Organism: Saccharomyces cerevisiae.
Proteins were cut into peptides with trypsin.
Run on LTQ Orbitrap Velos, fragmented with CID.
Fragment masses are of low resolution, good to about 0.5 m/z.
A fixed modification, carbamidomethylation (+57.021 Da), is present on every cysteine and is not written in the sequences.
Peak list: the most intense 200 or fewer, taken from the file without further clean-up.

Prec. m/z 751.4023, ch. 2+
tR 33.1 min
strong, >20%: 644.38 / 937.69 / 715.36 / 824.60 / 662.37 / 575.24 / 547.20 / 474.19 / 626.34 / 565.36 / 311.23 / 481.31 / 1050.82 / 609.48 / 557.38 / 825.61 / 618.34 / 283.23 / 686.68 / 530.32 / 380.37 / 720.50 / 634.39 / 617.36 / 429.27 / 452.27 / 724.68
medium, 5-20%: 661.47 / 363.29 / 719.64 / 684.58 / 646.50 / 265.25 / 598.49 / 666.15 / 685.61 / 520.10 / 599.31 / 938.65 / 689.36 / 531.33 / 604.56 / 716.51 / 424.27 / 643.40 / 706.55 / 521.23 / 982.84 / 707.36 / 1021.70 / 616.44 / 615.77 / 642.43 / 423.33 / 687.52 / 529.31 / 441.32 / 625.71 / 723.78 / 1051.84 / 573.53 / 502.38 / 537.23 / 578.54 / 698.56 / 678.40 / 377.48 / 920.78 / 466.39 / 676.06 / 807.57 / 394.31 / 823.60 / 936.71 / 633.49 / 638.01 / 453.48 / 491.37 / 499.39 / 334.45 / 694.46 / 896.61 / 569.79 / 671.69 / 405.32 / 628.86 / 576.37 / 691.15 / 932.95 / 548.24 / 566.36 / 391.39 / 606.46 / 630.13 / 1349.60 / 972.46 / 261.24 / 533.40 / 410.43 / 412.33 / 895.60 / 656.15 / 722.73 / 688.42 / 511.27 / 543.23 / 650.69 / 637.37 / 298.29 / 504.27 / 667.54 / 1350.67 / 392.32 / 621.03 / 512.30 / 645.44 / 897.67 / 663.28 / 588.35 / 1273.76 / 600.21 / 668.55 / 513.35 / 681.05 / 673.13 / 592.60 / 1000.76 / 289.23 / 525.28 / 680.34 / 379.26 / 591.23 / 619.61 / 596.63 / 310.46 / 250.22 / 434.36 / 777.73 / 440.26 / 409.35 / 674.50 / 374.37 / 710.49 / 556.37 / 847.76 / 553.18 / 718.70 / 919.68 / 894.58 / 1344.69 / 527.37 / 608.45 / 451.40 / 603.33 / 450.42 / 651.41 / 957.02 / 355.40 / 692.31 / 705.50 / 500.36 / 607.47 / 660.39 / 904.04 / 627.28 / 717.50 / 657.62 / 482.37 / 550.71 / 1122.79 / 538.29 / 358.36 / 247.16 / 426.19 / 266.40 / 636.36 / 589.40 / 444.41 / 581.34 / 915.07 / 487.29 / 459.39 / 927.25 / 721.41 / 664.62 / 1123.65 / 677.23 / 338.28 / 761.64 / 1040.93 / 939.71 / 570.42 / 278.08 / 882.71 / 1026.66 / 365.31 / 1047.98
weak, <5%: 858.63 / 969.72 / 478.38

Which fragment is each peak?
380.37 y3 +NIK[+6.0201], 481.31 y4 +T, 609.48 y5 +Q, 824.60 y7 +SQ, 937.69 y8 +L, 1050.82 y9 +I, 289.23 b3 +SSN, 452.27 b4 +Y, 565.36 b5 +I, 678.40 b6 +L, 363.29 y3-NH3, 720.50 y6-NH3, 807.57 y7-NH3, 919.68 y8-H2O, 434.36 b4-H2O, 660.39 b6-H2O, 261.24 a3, 424.27 a4, 482.37 y4 iso1, 566.36 b5 iso1, 721.41 y6-NH3 iso1, 825.61 y7 iso1, 938.65 y8 iso1, 1051.84 y9 iso1

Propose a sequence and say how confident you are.
SSNYILSQQTNIK[+6.0201]
Certainty: near certain, 99%

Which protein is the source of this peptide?
RHO1 GDP-GTP exchange protein 2 (ROM2, P51862), residues 96 to 108.

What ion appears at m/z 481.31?
The signal at m/z 481.31 corresponds to y4, namely the last 4 residues (TNIK), charge 1+.